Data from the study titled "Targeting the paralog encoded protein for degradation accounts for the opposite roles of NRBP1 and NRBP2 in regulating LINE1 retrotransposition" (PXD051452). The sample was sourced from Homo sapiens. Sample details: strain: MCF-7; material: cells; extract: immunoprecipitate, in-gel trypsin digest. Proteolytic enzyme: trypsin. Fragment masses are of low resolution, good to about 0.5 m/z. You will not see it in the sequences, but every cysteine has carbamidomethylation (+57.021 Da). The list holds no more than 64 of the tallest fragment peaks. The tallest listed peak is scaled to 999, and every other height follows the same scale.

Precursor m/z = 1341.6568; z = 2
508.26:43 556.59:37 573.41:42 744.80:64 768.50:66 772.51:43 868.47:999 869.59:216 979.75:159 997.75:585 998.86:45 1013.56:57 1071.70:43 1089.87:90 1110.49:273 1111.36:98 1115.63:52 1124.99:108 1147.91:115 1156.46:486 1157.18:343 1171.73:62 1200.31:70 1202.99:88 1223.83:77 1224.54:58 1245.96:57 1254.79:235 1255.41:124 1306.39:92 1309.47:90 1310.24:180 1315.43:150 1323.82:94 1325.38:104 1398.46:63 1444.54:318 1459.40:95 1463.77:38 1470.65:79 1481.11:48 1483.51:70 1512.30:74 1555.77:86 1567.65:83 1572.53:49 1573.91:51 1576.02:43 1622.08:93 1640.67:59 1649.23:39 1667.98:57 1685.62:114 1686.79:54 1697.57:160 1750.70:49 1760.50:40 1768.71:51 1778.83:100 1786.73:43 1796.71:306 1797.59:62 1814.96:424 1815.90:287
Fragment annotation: y5 = 573.41; y8 +PVV = 868.47; y9 +E = 997.75; y10 +L = 1110.49; y11 +L = 1223.83; y14 +SQE = 1567.65; y20^2 = 1156.46; y22^2 +PV = 1254.79; b10 = 1115.63; b13 +SQE = 1459.40; b14 +L = 1572.53; b15 +L = 1685.62; b16 +E = 1814.96; y13-NH3 = 1463.77; b14-NH3 = 1555.77; b16-H2O = 1796.71; a16 = 1786.73; y8 M+1 = 869.59; y9 M+1 = 998.86; y10 M+1 = 1111.36; b15 M+1 = 1686.79; b16-H2O M+1 = 1797.59; b16 M+1 = 1815.90
Best hit: SSPVPEM(ox)LEESQELLEPVVDDVPK [0.90]
Modifications: oxidation on M7 | Source protein: DENN domain-containing protein 4C (DENND4C, Q5VZ89) | Species: Homo sapiens | Order taken from the database: P3-V4, P5-E10, S11-E13, P17-V19, D20-K24